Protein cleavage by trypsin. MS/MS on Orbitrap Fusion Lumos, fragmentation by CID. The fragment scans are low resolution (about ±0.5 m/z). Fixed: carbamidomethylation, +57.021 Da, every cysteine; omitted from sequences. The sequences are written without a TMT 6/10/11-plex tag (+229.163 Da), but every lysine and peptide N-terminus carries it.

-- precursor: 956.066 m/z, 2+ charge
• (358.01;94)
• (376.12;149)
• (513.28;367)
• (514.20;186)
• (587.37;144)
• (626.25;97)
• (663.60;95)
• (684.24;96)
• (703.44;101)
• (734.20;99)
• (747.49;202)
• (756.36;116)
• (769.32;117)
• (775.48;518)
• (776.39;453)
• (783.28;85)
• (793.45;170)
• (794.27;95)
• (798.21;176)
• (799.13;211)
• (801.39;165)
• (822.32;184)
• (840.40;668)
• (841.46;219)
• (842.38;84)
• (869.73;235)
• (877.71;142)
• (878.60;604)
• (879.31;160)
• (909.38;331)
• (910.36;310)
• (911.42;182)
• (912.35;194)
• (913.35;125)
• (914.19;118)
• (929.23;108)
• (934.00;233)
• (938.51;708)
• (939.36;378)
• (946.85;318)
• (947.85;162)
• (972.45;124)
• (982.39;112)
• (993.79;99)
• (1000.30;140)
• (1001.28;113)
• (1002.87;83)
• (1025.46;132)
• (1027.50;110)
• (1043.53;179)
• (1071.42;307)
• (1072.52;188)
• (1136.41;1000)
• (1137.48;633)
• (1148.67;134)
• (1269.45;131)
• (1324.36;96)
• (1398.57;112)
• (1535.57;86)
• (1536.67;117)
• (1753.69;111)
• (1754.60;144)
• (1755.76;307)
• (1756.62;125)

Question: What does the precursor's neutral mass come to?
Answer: 1910.117 Da, calculated as (m/z − 1.00728) × 2.

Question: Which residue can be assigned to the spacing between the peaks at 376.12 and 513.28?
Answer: The step is 137.16; histidine (H) has residue mass 137.06 and matches it.

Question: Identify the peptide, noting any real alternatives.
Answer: STKPGAAPTEHK
Posterior probability: 0.99

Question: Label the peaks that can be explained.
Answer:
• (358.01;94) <?>
• (376.12;149) <y1>
• (513.28;367) <y2>
• (514.20;186) <?>
• (587.37;144) <?>
• (626.25;97) <?>
• (663.60;95) <?>
• (684.24;96) <?>
• (703.44;101) <?>
• (734.20;99) <?>
• (747.49;202) <a3 or y10 2+>
• (756.36;116) <?>
• (769.32;117) <?>
• (775.48;518) <b3>
• (776.39;453) <?>
• (783.28;85) <?>
• (793.45;170) <?>
• (794.27;95) <?>
• (798.21;176) <?>
• (799.13;211) <?>
• (801.39;165) <?>
• (822.32;184) <y5-H2O>
• (840.40;668) <y5>
• (841.46;219) <y5 isotope>
• (842.38;84) <?>
• (869.73;235) <?>
• (877.71;142) <?>
• (878.60;604) <?>
• (879.31;160) <?>
• (909.38;331) <?>
• (910.36;310) <?>
• (911.42;182) <?>
• (912.35;194) <?>
• (913.35;125) <?>
• (914.19;118) <?>
• (929.23;108) <?>
• (934.00;233) <?>
• (938.51;708) <?>
• (939.36;378) <?>
• (946.85;318) <p-H2O 2+>
• (947.85;162) <?>
• (972.45;124) <?>
• (982.39;112) <y7>
• (993.79;99) <?>
• (1000.30;140) <?>
• (1001.28;113) <?>
• (1002.87;83) <?>
• (1025.46;132) <?>
• (1027.50;110) <?>
• (1043.53;179) <?>
• (1071.42;307) <?>
• (1072.52;188) <?>
• (1136.41;1000) <y9>
• (1137.48;633) <y9 isotope>
• (1148.67;134) <?>
• (1269.45;131) <?>
• (1324.36;96) <?>
• (1398.57;112) <?>
• (1535.57;86) <?>
• (1536.67;117) <?>
• (1753.69;111) <?>
• (1754.60;144) <?>
• (1755.76;307) <?>
• (1756.62;125) <?>

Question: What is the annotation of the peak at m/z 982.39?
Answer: That peak, m/z 982.39, is y7: the last 7 residues (AAPTEHK), charge 1+.

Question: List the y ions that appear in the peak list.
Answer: y1, y2, y5, y7 and y9.